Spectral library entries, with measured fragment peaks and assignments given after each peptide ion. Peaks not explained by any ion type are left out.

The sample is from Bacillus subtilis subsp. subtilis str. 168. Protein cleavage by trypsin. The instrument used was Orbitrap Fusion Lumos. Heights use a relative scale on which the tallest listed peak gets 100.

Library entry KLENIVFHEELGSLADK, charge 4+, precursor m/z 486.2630
201.123	8 int. SL
223.634	15 y4++
262.140	27 y2
267.150	12 y5++
285.135	20 int. FH
295.661	11 y6++
333.177	82 y3
349.216	11 b6++
446.261	38 y4
468.246	32 b4-NH3
481.760	63 precursor-H2O++++
482.010	80 precursor-NH3++++
482.261	75 precursor-NH3++++ iso1
533.293	27 y5
549.775	24 y10++
555.801	12 b9++
581.331	10 b5-NH3
590.315	45 y6
598.356	71 b5
614.304	30 y11-H2O++
620.322	92 b10++
623.309	100 y11++
663.838	17 y12-H2O++
672.844	64 y12++
676.864	26 b11++
705.375	35 b12++
705.876	46 b12++ iso1
729.387	8 y13++
739.886	29 b13-H2O++
748.891	39 b13++
961.484	20 y9
Probability: 99%

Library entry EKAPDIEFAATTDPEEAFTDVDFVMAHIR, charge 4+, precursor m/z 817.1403
227.103	14 int. PE
240.135	14 b2-H2O
329.182	13 b3
427.183	10 int. PEEA
496.299	13 y4
501.251	17 b9++
536.770	14 b10++
578.288	10 b11-H2O++
587.292	12 b11++
587.794	13 b11++ iso1
626.302	43 y16+++
626.637	54 y16+++ iso1
627.340	24 y5
636.336	12 b6-H2O
695.331	26 b13++
725.862	10 y12++
726.409	16 y6
761.380	9 y13++
765.378	13 b7-H2O
783.389	12 b7
808.385	38 b15++
812.639	23 precursor-H2O++++
812.888	42 precursor-NH3++++
813.138	49 precursor-NH3++++ iso1
825.900	12 y14++
873.476	14 y7
930.455	14 b8
938.949	100 y16++
988.504	26 y8
996.463	42 y17++
1001.495	17 b9
1046.986	38 y18++
1072.531	16 b10
1087.573	13 y9
1097.509	47 y19++
1133.029	19 y20++
1133.530	29 y20++ iso1
1303.646	16 y11
1389.653	17 b13
1450.713	14 y12
1521.753	9 y13
1522.753	10 y13 iso1
Probability: 99%